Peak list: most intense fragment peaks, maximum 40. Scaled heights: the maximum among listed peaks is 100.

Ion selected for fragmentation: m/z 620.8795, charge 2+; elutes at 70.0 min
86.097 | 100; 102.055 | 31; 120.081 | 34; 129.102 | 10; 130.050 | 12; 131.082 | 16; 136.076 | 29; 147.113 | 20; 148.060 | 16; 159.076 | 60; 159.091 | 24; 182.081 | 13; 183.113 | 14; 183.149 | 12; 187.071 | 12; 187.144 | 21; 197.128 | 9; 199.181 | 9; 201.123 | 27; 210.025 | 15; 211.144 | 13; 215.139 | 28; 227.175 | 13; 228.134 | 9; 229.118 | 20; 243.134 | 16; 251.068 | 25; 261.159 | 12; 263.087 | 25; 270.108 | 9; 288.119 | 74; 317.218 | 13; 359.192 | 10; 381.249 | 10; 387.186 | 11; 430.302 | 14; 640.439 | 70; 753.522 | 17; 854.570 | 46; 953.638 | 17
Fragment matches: 147.113 [y1 +K]; 317.218 [y3 +GI]; 430.302 [y4 +I]; 640.439 [y6 +PI]; 753.522 [y7 +I]; 854.570 [y8 +T]; 953.638 [y9 +V]; 159.076 [b2 +TG]; 288.119 [b3 +E]; 387.186 [b4 +V]; 129.102 [y1-18]; 270.108 [b3-18]; 131.082 [a2]; 359.192 [a4]; 183.113 [int VT-18]; 183.149 [int IP-28]; 187.071 [int GE]; 187.144 [int TI-28]; 197.128 [int TI-18]; 199.181 [int II-28]; 201.123 [int VT]; 211.144 [int IP]; 215.139 [int TI]; 227.175 [int II]; 229.118 [int EV]; 381.249 [int PIIG]; 86.097 [immonium L/I]; 102.055 [immonium E]
Putative peptide: TGEVTIPIIGIK
How sure: 99%
Other candidates: none
Mods: none
Molecular formula: C57H101N13O17
Matched intensity: 75%
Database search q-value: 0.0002
Residues the ladder does not order: T1-G2, P7-I8, G10-I11

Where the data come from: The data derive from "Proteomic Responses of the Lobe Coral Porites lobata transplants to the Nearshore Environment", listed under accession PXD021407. Organism(s): Porites lobata. Conditions of this sample: material: coral fragment; extract: host S9 post-mitochondrial protein fraction, tryptic digest. The protease used was trypsin. The peptide ions were fragmented by HCD; the mass spectrometer was Q Exactive.